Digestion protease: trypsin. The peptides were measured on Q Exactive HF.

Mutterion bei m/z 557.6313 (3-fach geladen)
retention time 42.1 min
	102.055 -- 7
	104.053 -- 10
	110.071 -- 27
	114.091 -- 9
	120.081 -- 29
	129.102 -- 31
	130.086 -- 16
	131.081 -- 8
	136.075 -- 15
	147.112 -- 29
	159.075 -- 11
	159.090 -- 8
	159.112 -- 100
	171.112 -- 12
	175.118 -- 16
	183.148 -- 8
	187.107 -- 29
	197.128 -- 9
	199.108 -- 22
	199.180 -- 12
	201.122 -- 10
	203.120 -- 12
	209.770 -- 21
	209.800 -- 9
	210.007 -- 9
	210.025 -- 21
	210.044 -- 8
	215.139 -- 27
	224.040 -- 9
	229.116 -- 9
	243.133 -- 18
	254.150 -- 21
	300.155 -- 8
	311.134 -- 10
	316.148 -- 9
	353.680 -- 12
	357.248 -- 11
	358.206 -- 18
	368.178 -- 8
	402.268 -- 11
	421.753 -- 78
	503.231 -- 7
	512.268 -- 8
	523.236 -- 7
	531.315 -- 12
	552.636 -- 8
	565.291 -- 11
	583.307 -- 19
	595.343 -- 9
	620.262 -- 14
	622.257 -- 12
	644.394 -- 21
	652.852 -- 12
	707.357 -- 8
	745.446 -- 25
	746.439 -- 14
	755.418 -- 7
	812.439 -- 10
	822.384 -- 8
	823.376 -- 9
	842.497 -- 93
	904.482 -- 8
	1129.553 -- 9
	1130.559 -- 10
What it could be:
1. SVELITTDGFLHPNK, 0.99
Precursor mass error: +2.7 ppm; Explained intensity: 32%; Backbone bonds with an ion: 8 of 14; Neutral mass: 1669.872 Da
Peak identities:
	102.055 -- 7 Imm-E
	104.053 -- 10 n/a
	110.071 -- 27 Imm-H
	114.091 -- 9 n/a
	120.081 -- 29 Imm-F
	129.102 -- 31 y1-H2O
	130.086 -- 16 y1-NH3
	131.081 -- 8 y2++
	136.075 -- 15 n/a
	147.112 -- 29 y1
	159.075 -- 11 n/a
	159.090 -- 8 n/a
	159.112 -- 100 a2
	171.112 -- 12 n/a
	175.118 -- 16 n/a
	183.148 -- 8 n/a
	187.107 -- 29 b2
	197.128 -- 9 n/a
	199.108 -- 22 n/a
	199.180 -- 12 n/a
	201.122 -- 10 n/a
	203.120 -- 12 n/a
	209.770 -- 21 n/a
	209.800 -- 9 n/a
	210.007 -- 9 n/a
	210.025 -- 21 n/a
	210.044 -- 8 n/a
	215.139 -- 27 n/a
	224.040 -- 9 n/a
	229.116 -- 9 n/a
	243.133 -- 18 n/a
	254.150 -- 21 n/a
	300.155 -- 8 n/a
	311.134 -- 10 n/a
	316.148 -- 9 b3
	353.680 -- 12 n/a
	357.248 -- 11 n/a
	358.206 -- 18 y3
	368.178 -- 8 n/a
	402.268 -- 11 n/a
	421.753 -- 78 n/a
	503.231 -- 7 n/a
	512.268 -- 8 n/a
	523.236 -- 7 n/a
	531.315 -- 12 n/a
	552.636 -- 8 n/a
	565.291 -- 11 y10++
	583.307 -- 19 n/a
	595.343 -- 9 n/a
	620.262 -- 14 n/a
	622.257 -- 12 n/a
	644.394 -- 21 n/a
	652.852 -- 12 n/a
	707.357 -- 8 n/a
	745.446 -- 25 n/a
	746.439 -- 14 n/a
	755.418 -- 7 y6
	812.439 -- 10 y7
	822.384 -- 8 n/a
	823.376 -- 9 n/a
	842.497 -- 93 n/a
	904.482 -- 8 n/a
	1129.553 -- 9 y10
	1130.559 -- 10 y10 isotope
Probably mixed in: ASLPTIEAALK, 2+, precursor 557.33. Ions: 159.075 b2, 402.268 y4, 531.315 y5, 644.394 y6, 745.446 y7, 842.497 y8